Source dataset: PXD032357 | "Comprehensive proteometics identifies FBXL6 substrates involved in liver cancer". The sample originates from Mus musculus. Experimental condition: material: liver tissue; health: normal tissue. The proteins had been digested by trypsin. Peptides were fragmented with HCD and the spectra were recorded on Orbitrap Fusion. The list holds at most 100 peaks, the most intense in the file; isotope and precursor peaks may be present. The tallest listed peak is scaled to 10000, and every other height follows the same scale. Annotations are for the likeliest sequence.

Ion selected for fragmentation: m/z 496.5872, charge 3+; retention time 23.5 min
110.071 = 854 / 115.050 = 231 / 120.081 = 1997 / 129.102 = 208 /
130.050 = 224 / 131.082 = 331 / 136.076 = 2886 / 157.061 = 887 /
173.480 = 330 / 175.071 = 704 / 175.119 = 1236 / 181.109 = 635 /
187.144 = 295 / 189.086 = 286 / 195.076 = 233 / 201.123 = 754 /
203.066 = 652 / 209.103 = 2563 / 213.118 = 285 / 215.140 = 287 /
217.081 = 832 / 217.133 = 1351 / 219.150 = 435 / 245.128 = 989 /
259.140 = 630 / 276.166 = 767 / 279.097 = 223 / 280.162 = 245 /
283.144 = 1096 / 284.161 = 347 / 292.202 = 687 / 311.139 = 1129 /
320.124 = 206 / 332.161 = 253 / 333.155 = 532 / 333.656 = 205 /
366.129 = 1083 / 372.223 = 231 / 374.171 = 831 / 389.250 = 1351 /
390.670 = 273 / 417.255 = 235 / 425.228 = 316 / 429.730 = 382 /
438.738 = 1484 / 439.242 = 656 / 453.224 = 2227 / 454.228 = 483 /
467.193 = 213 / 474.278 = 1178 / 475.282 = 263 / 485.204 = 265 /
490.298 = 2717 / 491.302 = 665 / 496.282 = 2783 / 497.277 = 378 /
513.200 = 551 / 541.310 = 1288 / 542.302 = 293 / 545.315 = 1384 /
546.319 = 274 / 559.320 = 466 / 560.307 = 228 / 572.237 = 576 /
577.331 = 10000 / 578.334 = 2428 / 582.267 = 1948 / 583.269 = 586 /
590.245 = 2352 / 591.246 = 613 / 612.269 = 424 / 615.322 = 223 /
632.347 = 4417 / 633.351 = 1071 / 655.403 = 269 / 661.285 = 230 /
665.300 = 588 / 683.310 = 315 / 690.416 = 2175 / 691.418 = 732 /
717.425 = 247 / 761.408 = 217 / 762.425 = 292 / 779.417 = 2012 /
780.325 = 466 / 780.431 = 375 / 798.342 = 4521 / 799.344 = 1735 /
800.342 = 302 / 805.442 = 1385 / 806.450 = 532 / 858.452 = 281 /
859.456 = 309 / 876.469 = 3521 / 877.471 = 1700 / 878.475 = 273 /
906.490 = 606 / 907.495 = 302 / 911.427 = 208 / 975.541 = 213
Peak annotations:
110.07 immonium H
120.08 immonium F
175.12 y1
181.11 a2
187.14 TL-28 internal
189.09 ST internal
201.12 IS internal
209.10 b2
215.14 TL internal
217.08 TD internal
217.13 PF-28 internal
245.13 PF internal
259.14 y2-17
276.17 y2
280.16 y5-18^2
333.16 b6-18^2
333.66 b6-18^2 M+1
372.22 y3-17
374.17 PFE internal
389.25 y3
390.67 b7-18^2
425.23 a4
453.22 b4
454.23 b4 M+1
490.30 y4
491.30 y4 M+1
559.32 y5-18
560.31 y5-17
577.33 y5
578.33 y5 M+1
582.27 b5
583.27 b5 M+1
590.25 PFETD internal
591.25 PFETD internal M+1
665.30 b6-18
683.31 b6
690.42 y6
691.42 y6 M+1
780.33 b7-18
798.34 b7
799.34 b7 M+1
800.34 b7 M+2
805.44 y7
806.45 y7 M+1
906.49 y8
907.50 y8 M+1
911.43 b8
Hits:
  HAPFETDISTLTR - almost certain
Modified residues: none; Formula: C65H102N18O22; Precursor error: -1.2 ppm; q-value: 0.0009; Protein's organism: Mus musculus; Neutral mass: 1486.740 Da; Specificity: one end was not made by the enzyme